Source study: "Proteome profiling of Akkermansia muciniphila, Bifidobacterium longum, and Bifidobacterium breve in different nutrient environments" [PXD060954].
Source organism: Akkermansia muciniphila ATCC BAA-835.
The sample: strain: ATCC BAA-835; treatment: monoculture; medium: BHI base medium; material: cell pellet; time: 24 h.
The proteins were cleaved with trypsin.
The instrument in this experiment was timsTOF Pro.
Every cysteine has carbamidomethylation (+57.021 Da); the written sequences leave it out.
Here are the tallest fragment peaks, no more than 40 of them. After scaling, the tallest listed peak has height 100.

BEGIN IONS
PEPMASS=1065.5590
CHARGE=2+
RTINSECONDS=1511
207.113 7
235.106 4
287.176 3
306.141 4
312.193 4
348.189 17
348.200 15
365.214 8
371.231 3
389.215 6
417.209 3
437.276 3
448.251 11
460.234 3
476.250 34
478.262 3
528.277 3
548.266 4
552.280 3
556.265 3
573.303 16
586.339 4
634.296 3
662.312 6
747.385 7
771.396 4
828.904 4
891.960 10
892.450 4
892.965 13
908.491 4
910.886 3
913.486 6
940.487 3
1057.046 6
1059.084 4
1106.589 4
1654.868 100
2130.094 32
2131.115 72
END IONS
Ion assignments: 634.296 y6 | 747.385 y7 +I | 1654.868 y15 | 891.960 y16(2+) +Q | 235.106 b2 +SF | 348.189 b3 +I | 476.250 b4 +Q | 573.303 b5 +P | 556.265 b5-17 | 207.113 a2 | 448.251 a4 | 1057.046 precursor-17(2+) | 2130.094 precursor | 389.215 int FIQ | 2131.115 precursor 13C
Potential peptides:
1. SFIQPPLENPFLISEAEAK: 90%
Modified residues: none
Formula: C99H152N22O30
Calculated monoisotopic mass: 2129.1045 Da
Precursor error: -0.5 ppm
Share of listed intensity explained: 74%
Bond coverage: 6 of 18
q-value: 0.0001
Protein match: Metallophosphoesterase (Amuc_0072, B2ULC8)
Protein positions: 120-138
Organism: Akkermansia muciniphila
Precursor neutral mass: 2129.103 Da
Residues whose order the peaks leave open: S1-F2, P6-L12, S14-K19